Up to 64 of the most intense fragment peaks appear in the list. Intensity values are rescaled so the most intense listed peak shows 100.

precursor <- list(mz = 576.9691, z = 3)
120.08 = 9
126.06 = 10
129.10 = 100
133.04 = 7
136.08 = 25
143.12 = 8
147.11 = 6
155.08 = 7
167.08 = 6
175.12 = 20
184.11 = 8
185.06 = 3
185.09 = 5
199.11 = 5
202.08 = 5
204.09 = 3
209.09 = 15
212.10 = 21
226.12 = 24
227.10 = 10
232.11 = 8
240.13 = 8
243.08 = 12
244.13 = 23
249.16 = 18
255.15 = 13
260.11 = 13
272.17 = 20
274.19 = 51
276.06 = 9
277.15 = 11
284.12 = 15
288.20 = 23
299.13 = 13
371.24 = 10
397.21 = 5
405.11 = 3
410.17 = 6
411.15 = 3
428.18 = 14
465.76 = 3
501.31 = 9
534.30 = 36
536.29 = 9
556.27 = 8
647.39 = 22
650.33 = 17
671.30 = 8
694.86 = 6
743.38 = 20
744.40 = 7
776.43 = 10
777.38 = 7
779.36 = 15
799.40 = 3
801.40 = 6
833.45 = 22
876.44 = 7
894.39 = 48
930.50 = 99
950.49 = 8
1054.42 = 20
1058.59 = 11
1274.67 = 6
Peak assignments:
Imm-Y: 136.08
y(1): 175.12
b(2)-H2O: 226.12
b(2)-NH3: 227.10
b(2): 244.13
y(2)-NH3: 255.15
y(2): 272.17
internal PGE: 284.12
internal PNS: 299.13
y(3): 371.24
internal PGEI: 397.21
internal PNSE: 428.18
y(8)^2: 465.76
y(4): 534.30
internal PNSEK: 556.27
y(5): 647.39
b(6): 671.30
y(12)^2: 694.86
y(13)^2: 743.38
y(6): 776.43
b(7): 799.40
y(7): 833.45
y(8): 930.50
y(9): 1058.59
y(11): 1274.67
Top candidate: KDPNSEKPGEIYVPR - 0.99
Modifications: none; Mass error: +0.7 ppm; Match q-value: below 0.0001; Order not fixed by the main ion series: K1-D2, S5-E6
Probable second peptide in the scan: VC[Carbamidomethyl]DENFDVR [z=2] - b(2) 260.11, y(2) 274.19, y(4) 536.29, y(5) 650.33, y(6) 779.36, y(7) 894.39, y(8) 1054.42

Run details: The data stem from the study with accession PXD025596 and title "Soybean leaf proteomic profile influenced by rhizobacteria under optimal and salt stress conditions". Biological source: Glycine max. Experimental condition: material: leaf; setting: growth chamber, vermiculite; time: 28 days after planting. The proteins had been digested by trypsin. What were the spectra measured on? Q Exactive HF.